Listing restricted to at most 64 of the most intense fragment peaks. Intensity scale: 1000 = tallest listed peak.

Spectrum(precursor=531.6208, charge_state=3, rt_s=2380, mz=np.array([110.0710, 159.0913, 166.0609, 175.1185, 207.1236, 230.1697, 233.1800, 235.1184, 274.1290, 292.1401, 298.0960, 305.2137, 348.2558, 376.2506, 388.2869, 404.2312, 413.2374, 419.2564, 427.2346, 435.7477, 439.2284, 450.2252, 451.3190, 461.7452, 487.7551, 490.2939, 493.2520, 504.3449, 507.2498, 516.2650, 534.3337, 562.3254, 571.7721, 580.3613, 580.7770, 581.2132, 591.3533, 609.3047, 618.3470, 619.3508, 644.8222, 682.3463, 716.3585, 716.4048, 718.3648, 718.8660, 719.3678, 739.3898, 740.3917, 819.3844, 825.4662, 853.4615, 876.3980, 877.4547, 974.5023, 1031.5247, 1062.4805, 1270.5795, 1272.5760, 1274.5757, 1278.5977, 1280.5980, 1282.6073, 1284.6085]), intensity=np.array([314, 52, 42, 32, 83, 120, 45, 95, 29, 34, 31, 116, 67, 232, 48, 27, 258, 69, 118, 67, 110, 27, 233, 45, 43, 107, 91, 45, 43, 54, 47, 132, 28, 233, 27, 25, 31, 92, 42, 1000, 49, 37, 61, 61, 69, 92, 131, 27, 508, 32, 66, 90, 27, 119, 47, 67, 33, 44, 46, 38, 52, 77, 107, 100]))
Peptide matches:
1. (+304.21)-AWGPHC(+57.02)EK(+304.21) (confidence 99%)
Modifications: a TMTpro tag on the N-terminus, carbamidomethylation on C6 and a TMTpro tag on K8 | Formula: C59[13C]14H111N15[15N]4O18S | Calculated monoisotopic mass: 1591.8426 Da | Bond coverage: 7 of 7 | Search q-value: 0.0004 | Protein: Latent-transforming growth factor beta-binding protein 1 (LTBP1, Q14766) | Location: 709-716 | Protein's organism: Homo sapiens | Residues whose order the peaks leave open: none
Peaks accounted for: 451.3190 -> y1; 580.3613 -> y2; 740.3917 -> y3; 877.4547 -> y4; 439.2284 -> y4++; 974.5023 -> y5; 487.7551 -> y5++; 1031.5247 -> y6; 516.2650 -> y6++; 609.3047 -> y7++; 376.2506 -> b1; 562.3254 -> b2; 619.3508 -> b3; 716.4048 -> b4; 853.4615 -> b5; 427.2346 -> b5++; 507.2498 -> b6++; 571.7721 -> b7++; 348.2558 -> a1; 534.3337 -> a2; 591.3533 -> a3; 825.4662 -> a5; 207.1236 -> int. PH-CO; 235.1184 -> int. PH; 292.1401 -> int. GPH; 298.0960 -> int. HC(+57.02); 110.0710 -> H immonium; 159.0913 -> W immonium; 305.2137 -> intact tag

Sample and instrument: The specimen is from Homo sapiens. Digestion enzyme: trypsin. Tandem mass spectra were obtained on Orbitrap Exploris 480 by means of HCD fragmentation.